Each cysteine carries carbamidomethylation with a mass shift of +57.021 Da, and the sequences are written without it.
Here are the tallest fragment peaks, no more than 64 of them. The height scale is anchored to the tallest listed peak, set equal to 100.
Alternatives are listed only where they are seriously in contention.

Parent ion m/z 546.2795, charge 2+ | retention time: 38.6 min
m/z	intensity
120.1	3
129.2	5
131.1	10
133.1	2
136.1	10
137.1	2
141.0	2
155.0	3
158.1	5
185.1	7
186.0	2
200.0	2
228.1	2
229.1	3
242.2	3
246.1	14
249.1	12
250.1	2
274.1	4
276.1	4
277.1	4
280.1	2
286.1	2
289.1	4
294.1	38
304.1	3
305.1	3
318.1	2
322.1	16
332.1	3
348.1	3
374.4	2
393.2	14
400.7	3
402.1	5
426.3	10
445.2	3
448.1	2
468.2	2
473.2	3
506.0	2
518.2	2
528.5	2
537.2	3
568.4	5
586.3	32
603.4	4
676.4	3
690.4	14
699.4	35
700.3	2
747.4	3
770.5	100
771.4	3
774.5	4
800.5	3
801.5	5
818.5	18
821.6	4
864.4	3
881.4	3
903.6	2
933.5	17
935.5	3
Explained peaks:
y1 +R(+10)	185.1
y5	603.4
y6 +S	690.4
y7 +Q	818.5
b2 +CL	274.1
y5-NH3	586.3
y7-H2O	800.5
y7-NH3	801.5
a1	133.1
a2	246.1
a5	518.2
F immonium	120.1
Putative IDs:
1. CLQSGTLFR(+10) (almost certain, 99%)
PTMs: a heavy SILAC label on R9; Elemental formula: C40[13C]6H76N10[15N]4O14S; Theoretical neutral mass: 1090.5469 Da; Error: -2.2 ppm; Bond coverage: 4 of 8; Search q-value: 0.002; From protein: Calpain-1 catalytic subunit (CAPN1, P07384); Protein positions: 49-57; Species: Homo sapiens; Observed mass: 1090.544 Da; Residues the ladder does not order: C1-L2, G5-F8

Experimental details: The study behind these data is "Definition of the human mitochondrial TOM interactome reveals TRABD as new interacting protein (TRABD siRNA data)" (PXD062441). Sample: Homo sapiens. SILAC-labelled HEK293 Flp-In T-REx cells, siRNA knockdown for 72 h, equal lysate amounts mixed, urea lysis, reduction/alkylation, tryptic in-solution digestion; Vanquish Neo UHPLC coupled to Orbitrap Ascend Tribrid. Experimental condition: strain: HEK293 Flp-In T-REx; material: whole cell lysate; medium: SILAC DMEM high glucose with 10% dialyzed FBS; time: 72 h after siRNA transfection; silac mix: TRABD siRNA versus non-targeting siRNA. The peptides result from digestion with trypsin. Which instrument and fragmentation? Orbitrap Ascend and HCD. Low-resolution MS/MS; allow 0.5 m/z on fragment masses.